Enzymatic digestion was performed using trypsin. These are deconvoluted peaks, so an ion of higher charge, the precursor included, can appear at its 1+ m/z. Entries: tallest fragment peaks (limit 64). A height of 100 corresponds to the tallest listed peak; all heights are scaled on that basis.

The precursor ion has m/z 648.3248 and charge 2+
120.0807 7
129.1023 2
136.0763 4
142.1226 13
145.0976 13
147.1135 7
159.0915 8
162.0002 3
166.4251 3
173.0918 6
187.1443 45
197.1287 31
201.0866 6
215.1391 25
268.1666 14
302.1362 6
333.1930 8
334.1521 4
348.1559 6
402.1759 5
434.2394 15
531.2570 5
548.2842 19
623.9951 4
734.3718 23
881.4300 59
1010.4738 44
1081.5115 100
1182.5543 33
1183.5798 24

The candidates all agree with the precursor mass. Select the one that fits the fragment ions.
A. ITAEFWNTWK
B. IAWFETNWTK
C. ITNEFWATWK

A, namely ITAEFWNTWK. How many b and y ions match? 9 for A, 4 for B and 6 for C.

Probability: 99%
Ions assigned: 1081.5115 (y8), 881.4300 (y6), 187.1443 (a2), 1010.4738 (y7), 1182.5543 (y9), 197.1287 (b2-H2O), 215.1391 (b2), 548.2842 (y4), 434.2394 (y3), 268.1666 (b3-H2O), 145.0976 (int. TA-CO), 333.1930 (y2), 159.0915 (imm. W), 120.0807 (imm. F), 147.1135 (y1), 302.1362 (int. TAE), 173.0918 (int. TA), 348.1559 (int. AEF), 201.0866 (int. AE), 531.2570 (y4-NH3), 402.1759 (int. WNT), 129.1023 (y1-H2O)